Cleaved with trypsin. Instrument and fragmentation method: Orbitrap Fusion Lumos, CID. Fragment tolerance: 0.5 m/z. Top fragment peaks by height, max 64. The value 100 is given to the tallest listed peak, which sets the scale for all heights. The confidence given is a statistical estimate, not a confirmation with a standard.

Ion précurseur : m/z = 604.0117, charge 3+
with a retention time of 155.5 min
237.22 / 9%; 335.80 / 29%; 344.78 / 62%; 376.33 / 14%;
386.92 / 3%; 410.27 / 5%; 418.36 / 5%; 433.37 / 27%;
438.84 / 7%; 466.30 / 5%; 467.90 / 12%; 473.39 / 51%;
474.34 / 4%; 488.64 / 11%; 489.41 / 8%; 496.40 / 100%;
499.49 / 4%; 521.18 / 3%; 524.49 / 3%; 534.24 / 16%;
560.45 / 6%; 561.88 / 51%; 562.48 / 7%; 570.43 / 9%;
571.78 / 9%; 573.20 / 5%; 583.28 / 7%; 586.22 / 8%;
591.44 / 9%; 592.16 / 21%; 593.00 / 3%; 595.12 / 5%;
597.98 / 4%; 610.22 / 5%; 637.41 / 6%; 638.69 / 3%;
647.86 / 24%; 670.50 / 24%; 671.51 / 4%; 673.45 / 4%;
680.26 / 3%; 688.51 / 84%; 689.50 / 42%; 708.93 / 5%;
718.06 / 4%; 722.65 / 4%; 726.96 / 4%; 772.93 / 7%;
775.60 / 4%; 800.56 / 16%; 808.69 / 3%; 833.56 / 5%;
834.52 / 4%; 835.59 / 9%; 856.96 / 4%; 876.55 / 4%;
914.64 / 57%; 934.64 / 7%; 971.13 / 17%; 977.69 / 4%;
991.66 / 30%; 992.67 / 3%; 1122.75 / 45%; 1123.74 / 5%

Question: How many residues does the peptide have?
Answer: Peptide length = 13 residues.

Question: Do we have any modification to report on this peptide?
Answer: Yes, this peptide has a TMT 6/10/11-plex tag on the N-terminus and a TMT 6/10/11-plex tag on K13.

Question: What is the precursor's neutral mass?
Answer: The value is 1809.013 Da, the product of (m/z − 1.00728) and 3.

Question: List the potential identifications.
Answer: [TMT6plex]-DYTLIVGMPGTGK[TMT6plex] 99%

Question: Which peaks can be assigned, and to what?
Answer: 344.78 is y5++, 376.33 is y1, 410.27 is y6++, 433.37 is y2, 438.84 is y7++, 467.90 is b6++, 488.64 is y8++, 496.40 is b7++, 561.88 is b8++, 591.44 is y4, 670.50 is y5-H2O, 688.51 is y5, 708.93 is b12-H2O++, 718.06 is b12++, 835.59 is b5, 876.55 is y7, 934.64 is b6, 991.66 is b7, 992.67 is b7 iso1, 1122.75 is b8, 1123.74 is b8 iso1

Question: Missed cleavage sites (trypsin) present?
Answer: No missed sites.

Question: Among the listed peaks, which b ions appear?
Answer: b5, b6, b7, b8 and b12.

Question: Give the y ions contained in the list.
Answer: y1, y2, y4, y5, y6, y7 and y8.